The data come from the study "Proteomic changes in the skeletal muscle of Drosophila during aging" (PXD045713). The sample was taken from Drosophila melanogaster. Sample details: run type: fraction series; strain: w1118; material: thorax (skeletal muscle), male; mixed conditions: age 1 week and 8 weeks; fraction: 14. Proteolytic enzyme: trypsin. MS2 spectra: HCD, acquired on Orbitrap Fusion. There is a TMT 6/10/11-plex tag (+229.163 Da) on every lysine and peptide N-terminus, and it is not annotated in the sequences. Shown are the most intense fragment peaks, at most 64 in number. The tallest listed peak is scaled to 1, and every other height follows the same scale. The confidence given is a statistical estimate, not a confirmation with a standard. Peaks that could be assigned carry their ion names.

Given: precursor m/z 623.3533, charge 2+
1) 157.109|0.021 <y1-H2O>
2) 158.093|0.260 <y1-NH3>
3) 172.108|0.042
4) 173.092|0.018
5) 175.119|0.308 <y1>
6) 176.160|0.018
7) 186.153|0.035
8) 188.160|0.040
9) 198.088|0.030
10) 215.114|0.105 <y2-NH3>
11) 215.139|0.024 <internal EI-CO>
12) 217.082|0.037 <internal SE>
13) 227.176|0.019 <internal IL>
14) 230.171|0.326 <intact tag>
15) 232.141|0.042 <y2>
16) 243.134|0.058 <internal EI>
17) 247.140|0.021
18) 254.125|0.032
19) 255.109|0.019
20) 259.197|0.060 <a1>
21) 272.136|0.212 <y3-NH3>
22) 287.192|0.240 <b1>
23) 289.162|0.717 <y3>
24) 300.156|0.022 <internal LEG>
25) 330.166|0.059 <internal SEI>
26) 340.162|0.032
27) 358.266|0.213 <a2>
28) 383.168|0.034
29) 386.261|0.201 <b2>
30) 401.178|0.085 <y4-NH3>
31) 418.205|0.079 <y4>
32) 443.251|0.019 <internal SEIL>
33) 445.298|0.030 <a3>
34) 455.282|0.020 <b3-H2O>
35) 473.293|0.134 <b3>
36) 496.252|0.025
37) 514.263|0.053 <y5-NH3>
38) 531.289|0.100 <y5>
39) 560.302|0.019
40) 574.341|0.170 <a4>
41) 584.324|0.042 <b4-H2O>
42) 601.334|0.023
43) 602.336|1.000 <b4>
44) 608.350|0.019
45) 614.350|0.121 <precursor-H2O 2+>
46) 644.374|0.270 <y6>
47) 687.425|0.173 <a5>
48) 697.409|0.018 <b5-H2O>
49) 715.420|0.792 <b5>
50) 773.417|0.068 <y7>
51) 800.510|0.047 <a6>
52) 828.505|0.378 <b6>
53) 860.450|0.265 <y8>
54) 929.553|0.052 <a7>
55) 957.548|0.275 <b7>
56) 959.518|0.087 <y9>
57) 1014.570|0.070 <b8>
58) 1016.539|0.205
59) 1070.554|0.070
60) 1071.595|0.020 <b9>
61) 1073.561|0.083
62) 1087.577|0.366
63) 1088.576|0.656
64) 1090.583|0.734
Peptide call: GVSEILEGGR
Confidence: confident
Close rivals: n/a
PTMs: only the fixed ones
Elemental formula: C50[13C]4H93N14[15N]O18
Calculated mass: 1244.6928 Da
Mass error: -0.6 ppm
Explained intensity: 74%
Bonds covered: 9 of 9
Order not shown by the fragments: none